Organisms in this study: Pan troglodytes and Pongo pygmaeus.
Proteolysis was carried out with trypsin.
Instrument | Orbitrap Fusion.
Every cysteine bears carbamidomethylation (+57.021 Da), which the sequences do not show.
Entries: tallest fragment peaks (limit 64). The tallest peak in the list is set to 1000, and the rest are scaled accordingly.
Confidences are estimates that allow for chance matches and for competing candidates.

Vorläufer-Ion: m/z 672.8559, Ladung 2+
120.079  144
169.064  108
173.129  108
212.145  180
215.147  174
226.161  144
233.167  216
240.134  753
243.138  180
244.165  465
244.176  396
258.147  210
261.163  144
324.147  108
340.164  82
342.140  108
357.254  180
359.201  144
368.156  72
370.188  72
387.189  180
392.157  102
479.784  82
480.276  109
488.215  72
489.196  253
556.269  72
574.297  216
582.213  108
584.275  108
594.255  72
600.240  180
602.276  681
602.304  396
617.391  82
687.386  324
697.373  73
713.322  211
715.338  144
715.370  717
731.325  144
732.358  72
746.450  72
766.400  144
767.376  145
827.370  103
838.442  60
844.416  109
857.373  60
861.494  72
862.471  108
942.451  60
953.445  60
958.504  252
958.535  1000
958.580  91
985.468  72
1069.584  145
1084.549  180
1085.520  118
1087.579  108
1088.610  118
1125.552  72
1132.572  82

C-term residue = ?
K (lysine).

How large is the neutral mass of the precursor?
Taking the proton mass 1.00728 off the m/z and then multiplying by 2 gives 1343.697 Da.

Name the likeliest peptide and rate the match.
GSIEPDEFLIPK
Estimated confidence: 0.99
Alternatives: none in contention

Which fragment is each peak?
F immonium	120.079
b3-18	240.134
y2	244.165
b3	258.147
y3	357.254
b4	387.189
internal PDEFLI	715.370
y6	746.450
b8-18	857.373
y7	861.494
y8	958.535
y9-18	1069.584
y9	1087.579

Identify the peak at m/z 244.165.
Ion y2 is the peak at m/z 244.165: the last 2 residues (PK), charge 1+.

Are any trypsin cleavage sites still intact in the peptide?
There are none.

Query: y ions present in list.
y2, y3, y6, y7, y8 and y9.